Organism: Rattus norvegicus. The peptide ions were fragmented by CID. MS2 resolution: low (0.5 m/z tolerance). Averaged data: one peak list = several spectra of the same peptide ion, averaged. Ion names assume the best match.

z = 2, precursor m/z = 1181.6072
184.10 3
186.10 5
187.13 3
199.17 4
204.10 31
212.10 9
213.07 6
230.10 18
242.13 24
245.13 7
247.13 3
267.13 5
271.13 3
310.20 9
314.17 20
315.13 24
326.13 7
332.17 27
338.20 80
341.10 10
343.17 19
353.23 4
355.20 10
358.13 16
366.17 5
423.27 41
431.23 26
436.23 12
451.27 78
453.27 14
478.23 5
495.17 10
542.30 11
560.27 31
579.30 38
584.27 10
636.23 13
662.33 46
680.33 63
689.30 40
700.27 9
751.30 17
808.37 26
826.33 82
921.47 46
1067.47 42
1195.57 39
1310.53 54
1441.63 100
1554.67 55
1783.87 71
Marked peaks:
186.10	y2-H2O
204.10	y2
310.20	a3
314.17	y3-H2O
315.13	y3-NH3
332.17	y3
338.20	b3
423.27	a4
431.23	y4
451.27	b4
542.30	y5-H2O
560.27	y5
579.30	b5
662.33	b6-H2O
680.33	b6
689.30	y6
808.37	b7
826.33	y7
921.47	b8
1067.47	y9
1195.57	y10
1310.53	y11
1441.63	y12
1554.67	y13
1783.87	y15
Peptide call: Q[Gln->pyro-Glu]LLLQTQLMDQLQHEEVQGK, near certain, 99%
Modified residues: cyclisation to pyroglutamate on Q1 | Molecular formula: C102H168N28O34S | Bonds covered: 15 of 19 | Organism: Rattus norvegicus